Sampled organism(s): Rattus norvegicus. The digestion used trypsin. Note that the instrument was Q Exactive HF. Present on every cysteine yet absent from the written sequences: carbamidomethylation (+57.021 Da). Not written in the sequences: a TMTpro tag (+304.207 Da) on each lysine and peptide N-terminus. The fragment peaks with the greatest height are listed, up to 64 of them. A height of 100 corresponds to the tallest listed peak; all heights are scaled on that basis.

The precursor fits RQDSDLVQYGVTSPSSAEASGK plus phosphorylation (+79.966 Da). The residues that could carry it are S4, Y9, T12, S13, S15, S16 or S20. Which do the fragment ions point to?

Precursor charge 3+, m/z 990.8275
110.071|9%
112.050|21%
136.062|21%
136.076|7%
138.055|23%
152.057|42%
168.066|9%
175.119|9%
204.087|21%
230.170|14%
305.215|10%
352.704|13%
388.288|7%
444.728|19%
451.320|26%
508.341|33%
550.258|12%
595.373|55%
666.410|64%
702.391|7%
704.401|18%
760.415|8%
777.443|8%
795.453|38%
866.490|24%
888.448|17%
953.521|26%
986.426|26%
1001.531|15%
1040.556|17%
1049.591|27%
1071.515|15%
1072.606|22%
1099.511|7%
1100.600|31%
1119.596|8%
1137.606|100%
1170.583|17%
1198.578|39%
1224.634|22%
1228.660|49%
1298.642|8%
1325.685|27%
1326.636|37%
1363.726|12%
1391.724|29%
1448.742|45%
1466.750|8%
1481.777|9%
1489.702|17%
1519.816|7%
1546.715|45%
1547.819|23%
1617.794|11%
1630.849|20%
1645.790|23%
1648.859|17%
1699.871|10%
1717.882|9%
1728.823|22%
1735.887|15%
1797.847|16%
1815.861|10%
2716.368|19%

The modified site is S4, giving RQDS(+79.97)DLVQYGVTSPSSAEASGK. The site that agrees with b5 at 986.426, b7 at 1198.578 and b8 at 1326.636 is S4 and not Y9. With the modification on S4 there is a fit to b7 at 1198.578, b8 at 1326.636 and b10 at 1546.715; with it on T12 there is not. There is a fit between b7 at 1198.578, b8 at 1326.636 and b10 at 1546.715 and S4, and none between b7 at 1198.578, b8 at 1326.636 and b10 at 1546.715 and S13.

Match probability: 0.99
What each peak is: y9 (1137.61); y4 (666.41); y3 (595.37); b8-H3PO4 (1228.66); b10 (1546.72); b10-H3PO4 (1448.74); b7 (1198.58); y5 (795.45); b8 (1326.64); y2 (508.34); b7-H3PO4 (1100.60); b9-H3PO4 (1391.72); y11 (1325.69); y1 (451.32); b5 (986.43); y7 (953.52); y6 (866.49); b11-H3PO4 (1547.82); b11 (1645.79); y10 (1224.63); b12-H2O (1728.82); b5-H3PO4 2+ (444.73); b3 (704.40); b12-H3PO4 (1648.86); a7 (1170.58); y8 (1040.56); b5-H3PO4 (888.45); b9 (1489.70); a6 (1071.52); b6-H3PO4 (1001.53); b13-H3PO4 (1735.89); b3 2+ (352.70); b6 2+ (550.26); a11 (1617.79); b13-H2O (1815.86); whole tag (305.22); y13 (1481.78); y9-H2O (1119.60); y5-H2O (777.44); a8 (1298.64); Imm-Y (136.08); b6 (1099.51)